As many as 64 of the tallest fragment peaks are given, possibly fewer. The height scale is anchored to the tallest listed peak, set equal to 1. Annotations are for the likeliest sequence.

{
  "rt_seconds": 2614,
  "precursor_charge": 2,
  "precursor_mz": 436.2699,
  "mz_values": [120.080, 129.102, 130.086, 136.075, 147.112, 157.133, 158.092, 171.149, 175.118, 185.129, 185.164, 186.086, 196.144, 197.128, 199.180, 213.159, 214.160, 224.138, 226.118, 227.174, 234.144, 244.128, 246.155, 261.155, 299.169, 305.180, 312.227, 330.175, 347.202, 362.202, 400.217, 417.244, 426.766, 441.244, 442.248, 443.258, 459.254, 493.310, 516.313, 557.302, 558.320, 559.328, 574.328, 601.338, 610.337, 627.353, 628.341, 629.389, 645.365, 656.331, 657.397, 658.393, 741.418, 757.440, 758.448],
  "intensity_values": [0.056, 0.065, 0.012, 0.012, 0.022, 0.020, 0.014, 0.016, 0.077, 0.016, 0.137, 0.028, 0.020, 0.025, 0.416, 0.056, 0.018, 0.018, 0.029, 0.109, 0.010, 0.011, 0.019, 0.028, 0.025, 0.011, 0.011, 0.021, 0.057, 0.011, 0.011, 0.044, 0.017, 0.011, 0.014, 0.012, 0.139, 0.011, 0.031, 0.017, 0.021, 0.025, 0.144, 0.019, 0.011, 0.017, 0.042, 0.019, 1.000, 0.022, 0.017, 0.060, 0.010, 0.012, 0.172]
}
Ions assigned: 175.118: y1, 246.155: y2, 347.202: y3, 574.328: y5, 645.365: y6, 758.448: y7, 227.174: b2, 158.092: y1-NH3, 330.175: y3-NH3, 443.258: y4-NH3, 557.302: y5-NH3, 627.353: y6-H2O, 628.341: y6-NH3, 741.418: y7-NH3, 199.180: a2, 157.133: IA-CO internal, 185.129: IA internal, 186.086: AN internal, 299.169: IAN internal, 400.217: ANLT internal
Candidates:
1. IIANLTAR 0.99
Modifications: none; Calculated monoisotopic mass: 870.5287 Da; Bond coverage: 6 of 7; Taxon: Vibrio cholerae; Residues whose order the peaks leave open: N4-L5

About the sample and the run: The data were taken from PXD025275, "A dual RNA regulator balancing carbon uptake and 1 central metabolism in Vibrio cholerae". Taxonomy: Vibrio cholerae O1 biovar El Tor str. N16961. Conditions of this sample: material: cell lysate immunoprecipitate; genotype: wild type with SPA-tagged vcdP over-expression plasmid; treatment: anti-FLAG pull-down; medium: LB; time: mid-log phase. Cleavage enzyme: trypsin. The measurements used Q Exactive Plus as the mass spectrometer and HCD for fragmentation.